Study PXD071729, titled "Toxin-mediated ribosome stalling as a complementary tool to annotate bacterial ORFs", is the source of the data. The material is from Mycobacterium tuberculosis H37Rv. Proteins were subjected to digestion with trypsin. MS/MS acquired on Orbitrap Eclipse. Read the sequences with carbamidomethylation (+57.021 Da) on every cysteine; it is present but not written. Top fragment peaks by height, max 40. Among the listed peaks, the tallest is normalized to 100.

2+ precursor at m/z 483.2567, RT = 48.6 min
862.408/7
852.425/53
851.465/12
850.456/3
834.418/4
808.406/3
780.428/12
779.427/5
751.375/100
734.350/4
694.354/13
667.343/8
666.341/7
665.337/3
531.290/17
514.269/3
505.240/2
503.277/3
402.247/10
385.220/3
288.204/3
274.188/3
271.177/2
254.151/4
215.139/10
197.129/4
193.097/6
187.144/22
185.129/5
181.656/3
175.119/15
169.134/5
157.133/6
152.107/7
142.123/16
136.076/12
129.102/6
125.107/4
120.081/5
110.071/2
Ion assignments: y1+ = 175.119, y2+ = 288.204, y3+ = 402.247, y4+ = 531.290, y5+ = 694.354, y6+ = 751.375, y7+ = 852.425, b2+ = 215.139, y2-NH3+ = 271.177, y3-NH3+ = 385.220, y6-NH3+ = 734.350, y7-H2O+ = 834.418, b2-H2O+ = 197.129, b3-H2O+ = 254.151, a2+ = 187.144, Imm-Y = 136.076
Match: LTGYENLR
Match confidence: near certain, 99%
Modifications: none
Precursor mass error: +1.1 ppm
Observed mass: 964.499 Da